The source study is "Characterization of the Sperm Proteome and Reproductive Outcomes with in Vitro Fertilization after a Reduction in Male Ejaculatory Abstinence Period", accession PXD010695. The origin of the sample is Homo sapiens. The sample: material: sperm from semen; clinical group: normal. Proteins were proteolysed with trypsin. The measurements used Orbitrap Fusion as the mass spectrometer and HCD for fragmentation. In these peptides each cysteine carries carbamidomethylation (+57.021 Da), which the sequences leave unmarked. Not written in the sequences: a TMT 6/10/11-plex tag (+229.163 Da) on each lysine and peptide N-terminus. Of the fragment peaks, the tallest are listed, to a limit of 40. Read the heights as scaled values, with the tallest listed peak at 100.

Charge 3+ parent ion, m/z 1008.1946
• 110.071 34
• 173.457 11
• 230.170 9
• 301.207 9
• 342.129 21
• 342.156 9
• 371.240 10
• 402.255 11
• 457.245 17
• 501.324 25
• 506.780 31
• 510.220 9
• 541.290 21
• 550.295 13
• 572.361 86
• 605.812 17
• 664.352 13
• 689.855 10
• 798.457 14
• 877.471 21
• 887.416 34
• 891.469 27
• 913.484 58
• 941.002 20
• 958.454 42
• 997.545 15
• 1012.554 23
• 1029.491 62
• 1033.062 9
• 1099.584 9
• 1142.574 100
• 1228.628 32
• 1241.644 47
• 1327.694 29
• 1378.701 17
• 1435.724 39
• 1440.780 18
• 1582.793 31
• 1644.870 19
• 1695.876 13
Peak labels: [(110.071, "immonium H"), (230.170, "cleaved tag"), (301.207, "b1"), (342.129, "int(PED)"), (342.156, "int(FGH)"), (371.240, "y3"), (402.255, "b2"), (501.324, "b3"), (572.361, "b4"), (689.855, "y13++"), (798.457, "b6"), (887.416, "y8"), (891.469, "b15++"), (913.484, "b7"), (941.002, "b16++"), (958.454, "y9"), (997.545, "b17++"), (1012.554, "b8"), (1029.491, "y10"), (1033.062, "b18++"), (1099.584, "b9"), (1142.574, "y11"), (1228.628, "b10"), (1241.644, "y12"), (1327.694, "b11"), (1378.701, "y13"), (1435.724, "y14"), (1440.780, "b12"), (1582.793, "y15"), (1644.870, "b14"), (1695.876, "y16")]
Putative peptide: ATVAPEDVSEVIFGHVLAAGCGQNPVR
ID confidence: 0.99
Elemental formula: C129[13C]4H213N36[15N]O41S | Theoretical neutral mass: 3021.5545 Da | Explained intensity: 85% | Cleavages seen: 19 of 26 | Measured neutral mass: 3021.562 Da